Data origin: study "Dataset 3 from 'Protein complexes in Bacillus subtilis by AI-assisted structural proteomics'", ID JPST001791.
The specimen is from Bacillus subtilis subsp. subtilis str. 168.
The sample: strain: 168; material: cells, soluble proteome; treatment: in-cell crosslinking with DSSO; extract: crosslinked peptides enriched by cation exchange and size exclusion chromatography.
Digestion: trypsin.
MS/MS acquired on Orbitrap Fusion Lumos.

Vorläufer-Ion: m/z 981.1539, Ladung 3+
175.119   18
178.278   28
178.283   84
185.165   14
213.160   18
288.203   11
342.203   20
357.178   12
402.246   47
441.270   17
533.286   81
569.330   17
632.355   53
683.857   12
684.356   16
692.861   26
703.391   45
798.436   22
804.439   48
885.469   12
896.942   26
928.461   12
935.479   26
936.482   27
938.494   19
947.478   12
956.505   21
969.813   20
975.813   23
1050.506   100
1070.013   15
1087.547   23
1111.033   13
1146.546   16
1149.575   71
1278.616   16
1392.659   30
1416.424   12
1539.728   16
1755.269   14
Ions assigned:
175.12 y1 +R
288.20 y2 +L
402.25 y3 +N
533.29 y4 +M
632.36 y5 +V
703.39 y6 +A
804.44 y7 +T
935.48 y8 +M
1050.51 y9 +D
1149.58 y10 +V
1278.62 y11 +E
1392.66 y12 +N
1539.73 y13 +F
213.16 b2 +LV
342.20 b3 +E
441.27 b4 +V
569.33 b5 +Q
798.44 b7 +QT
885.47 b8 +S
956.51 b9 +A
1087.55 b10 +M
938.49 b9-H2O
185.17 a2
357.18 int(EVQ)
936.48 y8 13C
Putative IDs: {"LVEVQQTSAMLTTFNEVDMTAVMNLR": 0.99}
PTMs: none
Formula: C125H209N33O42S3
Monoisotopic mass: 2940.4395 Da
Bonds covered: 21 of 25
From protein: Dihydrolipoyllysine-residue succinyltransferase component of 2-oxoglutarate dehydrogenase complex (odhB, P16263)
Residues: 203-228
Species: Bacillus subtilis
Neutral mass: 2940.440 Da
Stretches of unproven order: L1-V2, Q6-T7, L11-T13